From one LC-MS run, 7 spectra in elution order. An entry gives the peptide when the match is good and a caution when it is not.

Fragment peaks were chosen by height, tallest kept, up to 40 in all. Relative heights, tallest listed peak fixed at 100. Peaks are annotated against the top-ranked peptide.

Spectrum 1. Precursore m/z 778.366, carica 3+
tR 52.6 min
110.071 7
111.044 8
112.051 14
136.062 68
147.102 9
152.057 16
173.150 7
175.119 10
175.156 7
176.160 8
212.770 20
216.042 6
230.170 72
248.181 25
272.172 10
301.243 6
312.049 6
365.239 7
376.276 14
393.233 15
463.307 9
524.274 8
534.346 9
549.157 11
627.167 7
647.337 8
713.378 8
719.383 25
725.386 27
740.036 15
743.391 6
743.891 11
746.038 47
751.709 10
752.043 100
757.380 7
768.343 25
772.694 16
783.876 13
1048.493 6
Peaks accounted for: y(1) = 376.28, y(2) = 463.31, y(3) = 534.35, b(1) = 393.23, b(2) = 524.27, b(4) = 768.34, a(1) = 365.24, parent-NH3+++ = 772.69, imm Y(ph) = 216.04, intact tag = 230.17
Possible identities:
* [+229.1629]-YMEDSTY[+79.9663]Y[+79.9663]K[+229.1629]ASK[+229.1629] (60%)
* [+229.1629]-YMEDS[+79.9663]TY[+79.9663]YK[+229.1629]ASK[+229.1629] (10%)
* [+229.1629]-YMEDS[+79.9663]TYY[+79.9663]K[+229.1629]ASK[+229.1629] (10%)
* [+229.1629]-YMEDST[+79.9663]Y[+79.9663]YK[+229.1629]ASK[+229.1629] (5%)
The doubt is over which residue is modified.
From protein: Focal adhesion kinase 1 (PTK2, Q05397)
Position in protein: 570-581
Measured neutral mass: 2332.076 Da

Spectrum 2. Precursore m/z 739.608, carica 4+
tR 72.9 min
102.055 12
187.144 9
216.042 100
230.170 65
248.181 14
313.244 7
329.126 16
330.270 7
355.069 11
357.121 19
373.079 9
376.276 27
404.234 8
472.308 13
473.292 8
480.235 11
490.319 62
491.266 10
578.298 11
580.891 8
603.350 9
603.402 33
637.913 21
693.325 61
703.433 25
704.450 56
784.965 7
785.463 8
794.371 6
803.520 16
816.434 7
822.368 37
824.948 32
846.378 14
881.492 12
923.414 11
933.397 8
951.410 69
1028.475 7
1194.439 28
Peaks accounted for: y(1) = 376.28, y(2) = 490.32, y(3) = 603.40, y(4) = 704.45, y(5) = 803.52, y(6)++ = 580.89, y(7)++ = 637.91, y(8)++ = 703.43, y(9)++ = 824.95, y(10)++ = 881.49, b(2) = 404.23, b(3) = 491.27, b(4) = 578.30, b(5) = 693.33, b(6) = 822.37, b(7) = 951.41, b(8) = 1194.44, y(2)-H2O = 472.31, y(2)-NH3 = 473.29, y(9)-NH3++ = 816.43, b(7)-H2O = 933.40, a(6) = 794.37, a(7) = 923.41, int(Y[+79.9663]I-CO) = 329.13, int(EY[+79.9663]-H2O) = 355.07, int(Y[+79.9663]I) = 357.12, int(EY[+79.9663]) = 373.08, int(MNK[+229.1629]) = 603.35, int(Y[+79.9663]MNK[+229.1629]) = 846.38, imm E = 102.06, imm Y(ph) = 216.04, intact tag = 230.17
Possible identities:
* [+229.1629]-SSSSDEEY[+79.9663]IY[+79.9663]MNK[+229.1629]VTINK[+229.1629] (99%)
Bonds covered: 16 of 17
From protein: Actin filament-associated protein 1-like 2 (AFAP1L2, Q8N4X5)
Position in protein: 47-64
Measured neutral mass: 2954.403 Da

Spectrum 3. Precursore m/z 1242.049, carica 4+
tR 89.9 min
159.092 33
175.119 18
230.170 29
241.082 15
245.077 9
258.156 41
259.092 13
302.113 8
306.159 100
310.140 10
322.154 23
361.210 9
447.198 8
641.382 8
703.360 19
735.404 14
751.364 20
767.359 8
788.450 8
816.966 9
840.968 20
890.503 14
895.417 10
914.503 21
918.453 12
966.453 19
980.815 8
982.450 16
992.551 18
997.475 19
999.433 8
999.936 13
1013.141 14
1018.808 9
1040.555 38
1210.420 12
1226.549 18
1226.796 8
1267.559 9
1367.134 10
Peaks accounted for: y(1) = 175.12, y(2) = 306.16, y(10) = 1040.56, y(14)++ = 840.97, y(15)++ = 914.50, b(1) = 361.21, b(5) = 751.36, b(7) = 895.42, b(8) = 966.45, b(10) = 1267.56, int(EE-H2O) = 241.08, int(DE) = 245.08, int(EE) = 259.09, int(WD) = 302.11, int(PPD) = 310.14, int(PGK[+229.1629]E) = 641.38, imm W = 159.09, intact tag = 230.17
Possible identities:
* [+229.1629]-MAGFDGSAWDEEEEEPPDH[+15.9949]QY[+79.9663]YNDFPGK[+229.1629]EPPLGGVVDMR (35%)
* [+229.1629]-M[+15.9949]AGFDGSAWDEEEEEPPDHQYY[+79.9663]NDFPGK[+229.1629]EPPLGGVVDMR (10%)
* [+229.1629]-M[+15.9949]AGFDGSAWDEEEEEPPDHQY[+79.9663]YNDFPGK[+229.1629]EPPLGGVVDMR (10%)
* [+229.1629]-MAGFDGSAWDEEEEEP[+15.9949]PDHQY[+79.9663]YNDFPGK[+229.1629]EPPLGGVVDMR (10%)
The doubt is over which residue is modified.
Measured neutral mass: 4964.167 Da

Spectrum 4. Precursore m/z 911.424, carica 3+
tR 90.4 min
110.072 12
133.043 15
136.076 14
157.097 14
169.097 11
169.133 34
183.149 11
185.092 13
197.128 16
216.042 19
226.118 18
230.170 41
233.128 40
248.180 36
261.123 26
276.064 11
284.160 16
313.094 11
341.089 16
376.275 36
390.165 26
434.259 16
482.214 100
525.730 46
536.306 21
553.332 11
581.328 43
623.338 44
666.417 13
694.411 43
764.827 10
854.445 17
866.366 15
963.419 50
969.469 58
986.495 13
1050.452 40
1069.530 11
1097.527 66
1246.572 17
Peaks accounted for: y(1) = 376.28, y(2) = 536.31, y(3) = 623.34, y(4) = 866.37, y(5) = 963.42, y(5)++ = 482.21, y(6) = 1050.45, y(6)++ = 525.73, y(8) = 1246.57, b(2) = 434.26, b(3) = 581.33, b(4) = 694.41, b(5) = 854.45, b(6) = 969.47, b(7) = 1097.53, a(3) = 553.33, a(4) = 666.42, a(7) = 1069.53, int(SP-CO) = 157.10, int(PV-CO) = 169.13, int(SP) = 185.09, int(PV) = 197.13, int(QP) = 226.12, int(PY-CO) = 233.13, int(PY) = 261.12, int(C[+57.0215]D) = 276.06, int(PVS) = 284.16, int(PY[+79.9663]-CO) = 313.09, int(PY[+79.9663]) = 341.09, int(PYE) = 390.17, imm C(cam) = 133.04, imm Y = 136.08, imm Y(ph) = 216.04, intact tag = 230.17
Possible identities:
* [+229.1629]-GFFIC[+57.0215]DQPYEPVSPY[+79.9663]SC[+57.0215]K[+229.1629] (99%)
Bonds covered: 13 of 17
From protein: Bifunctional glutamate/proline--tRNA ligase (EPRS1, P07814)
Position in protein: 676-693
Measured neutral mass: 2731.250 Da

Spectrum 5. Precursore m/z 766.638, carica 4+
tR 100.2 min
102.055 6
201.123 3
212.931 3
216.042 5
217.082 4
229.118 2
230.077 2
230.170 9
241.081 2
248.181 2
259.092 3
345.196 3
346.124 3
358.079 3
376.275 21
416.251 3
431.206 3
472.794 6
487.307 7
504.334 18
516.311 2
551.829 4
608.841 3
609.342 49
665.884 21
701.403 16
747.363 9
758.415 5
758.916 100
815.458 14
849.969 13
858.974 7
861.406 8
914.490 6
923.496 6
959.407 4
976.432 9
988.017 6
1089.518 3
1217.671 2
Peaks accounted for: y(1) = 376.28, y(2) = 504.33, y(3) = 747.36, y(4) = 861.41, y(4)++ = 431.21, y(5) = 976.43, y(6) = 1089.52, b(1) = 345.20, b(3)++ = 416.25, b(4)++ = 472.79, b(5)++ = 516.31, b(6)++ = 551.83, b(7) = 1217.67, b(7)++ = 609.34, b(8)++ = 665.88, b(9)++ = 701.40, b(10)++ = 758.92, b(11)++ = 815.46, b(12)++ = 858.97, b(13)++ = 923.50, b(14)++ = 988.02, y(2)-NH3 = 487.31, y(5)-NH3 = 959.41, b(12)-H2O++ = 849.97, b(13)-H2O++ = 914.49, int(IS) = 201.12, int(SE) = 217.08, int(DL) = 229.12, int(DN) = 230.08, int(EE-H2O) = 241.08, int(EE) = 259.09, int(SEE) = 346.12, int(NY[+79.9663]) = 358.08, imm E = 102.06, imm Y(ph) = 216.04, intact tag = 230.17
Possible identities:
* [+229.1629]-DK[+229.1629]EISADLADLSEELDNY[+79.9663]QK[+229.1629] (99%)
Bonds covered: 18 of 19
From protein: Neuropilin and tolloid-like protein 2 (NETO2, Q8NC67)
Position in protein: 405-424
Measured neutral mass: 3062.523 Da

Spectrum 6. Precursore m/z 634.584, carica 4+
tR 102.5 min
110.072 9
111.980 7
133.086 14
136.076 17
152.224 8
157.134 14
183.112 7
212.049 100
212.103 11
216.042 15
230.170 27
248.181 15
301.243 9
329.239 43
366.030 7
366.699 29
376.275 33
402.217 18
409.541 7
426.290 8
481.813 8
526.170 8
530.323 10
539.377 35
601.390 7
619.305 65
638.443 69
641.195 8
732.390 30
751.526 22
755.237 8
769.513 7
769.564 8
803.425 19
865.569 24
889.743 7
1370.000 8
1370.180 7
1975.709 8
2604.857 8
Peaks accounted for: y(1) = 376.28, y(2) = 619.31, y(3) = 732.39, y(3)++ = 366.70, y(4) = 803.43, y(4)++ = 402.22, b(1) = 329.24, b(2) = 426.29, b(3) = 539.38, b(4) = 638.44, b(5) = 751.53, b(6) = 865.57, a(1) = 301.24, int(NP) = 212.10, int(PNAY[+79.9663]) = 526.17, int(PNAY[+79.9663]D) = 641.20, int(PNAY[+79.9663]DN) = 755.24, imm Y = 136.08, imm Y(ph) = 216.04, intact tag = 230.17
Possible identities:
* [+229.1629]-VPIVINPNAY[+79.9663]DNLAIY[+79.9663]K[+229.1629] (99%)
Bonds covered: 10 of 16
From protein: Inactive tyrosine-protein kinase PEAK1 (PEAK1, Q9H792)
Position in protein: 626-642
Measured neutral mass: 2534.307 Da

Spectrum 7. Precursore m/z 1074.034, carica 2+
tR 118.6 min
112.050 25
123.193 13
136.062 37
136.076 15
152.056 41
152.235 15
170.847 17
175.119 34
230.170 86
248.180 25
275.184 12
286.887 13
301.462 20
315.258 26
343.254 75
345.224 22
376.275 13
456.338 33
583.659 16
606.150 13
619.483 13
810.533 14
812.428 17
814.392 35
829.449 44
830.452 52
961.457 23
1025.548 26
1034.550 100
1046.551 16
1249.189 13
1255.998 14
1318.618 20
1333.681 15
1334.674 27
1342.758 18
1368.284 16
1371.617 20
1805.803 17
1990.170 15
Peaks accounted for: y(1) = 175.12, y(3) = 345.22, y(8) = 829.45, y(12) = 1333.68, b(1) = 343.25, b(2) = 456.34, b(4) = 814.39, b(5) = 961.46, b(8) = 1318.62, y(8)-NH3 = 812.43, a(1) = 315.26, imm Y = 136.08, intact tag = 230.17
Possible identities:
* [+229.1629]-LIY[+79.9663]DFIEDQGGLEAVR (90%)
Bonds covered: 7 of 15
From protein: Actin nucleation-promoting factor WAS (WAS, P42768)
Position in protein: 289-304
Measured neutral mass: 2146.053 Da

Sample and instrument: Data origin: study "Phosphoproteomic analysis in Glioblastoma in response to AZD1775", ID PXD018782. The sample derives from Homo sapiens. The enzyme used for digestion was trypsin. Fragmented by HCD.